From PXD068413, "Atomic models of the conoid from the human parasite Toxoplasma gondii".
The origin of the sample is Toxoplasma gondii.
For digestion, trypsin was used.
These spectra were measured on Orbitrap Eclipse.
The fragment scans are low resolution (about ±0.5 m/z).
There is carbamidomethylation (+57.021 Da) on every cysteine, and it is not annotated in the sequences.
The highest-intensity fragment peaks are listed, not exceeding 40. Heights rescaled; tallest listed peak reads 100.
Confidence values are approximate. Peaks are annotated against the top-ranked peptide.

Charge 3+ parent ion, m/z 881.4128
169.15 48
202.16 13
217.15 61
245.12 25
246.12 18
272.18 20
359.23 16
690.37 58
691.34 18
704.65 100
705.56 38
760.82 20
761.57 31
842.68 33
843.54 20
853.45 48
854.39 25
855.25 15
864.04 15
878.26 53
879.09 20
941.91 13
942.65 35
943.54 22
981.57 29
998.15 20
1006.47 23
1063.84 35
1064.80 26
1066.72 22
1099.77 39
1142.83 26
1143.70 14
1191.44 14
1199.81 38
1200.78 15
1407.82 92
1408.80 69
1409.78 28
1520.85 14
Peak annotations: 690.37 = y5+, 853.45 = y6+ +Y, 981.57 = y7+ +K, 1407.82 = y11+, 704.65 = y11++, 1520.85 = y12+ +L, 760.82 = y12++, 842.68 = y13++ +Y, 878.26 = y14++ +A, 941.91 = y15++ +Q, 1006.47 = y16++ +Q, 1063.84 = y17++ +D, 1142.83 = y19++ +SA, 1199.81 = y20++ +N, 245.12 = b2+ +LM, 359.23 = b3+ +N, 217.15 = a2+ or y3++, 691.34 = y5+ isotope, 854.39 = y6+ isotope, 1408.80 = y11+ isotope
Best match: LMNSADQQAYLPETVKYPCEER, 0.99
Modified residues: only the fixed ones; Error: +0.5 ppm; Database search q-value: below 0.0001